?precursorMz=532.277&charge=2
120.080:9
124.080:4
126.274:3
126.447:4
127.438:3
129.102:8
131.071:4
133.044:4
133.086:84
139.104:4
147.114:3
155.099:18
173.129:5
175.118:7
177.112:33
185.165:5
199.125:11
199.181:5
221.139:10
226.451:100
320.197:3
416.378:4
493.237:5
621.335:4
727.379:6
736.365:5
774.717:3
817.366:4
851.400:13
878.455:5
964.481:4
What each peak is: 175.118 = y1 +R, 621.335 = y5, 736.365 = y6 +D, 851.400 = y7 +D, 964.481 = y8 +L, 185.165 = a2
Match: VLDDLTMTR
Posterior probability: 90%
Calculated monoisotopic mass: 1062.5379 Da
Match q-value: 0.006
Source protein: Keratin, type I cytoskeletal 24 (KRT24, Q2M2I5)
Location: 254-262
Residues whose order the peaks leave open: L5-T8

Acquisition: This one is from Homo sapiens. Peptides were produced with trypsin as the protease. What were the spectra measured on? Orbitrap Exploris 480.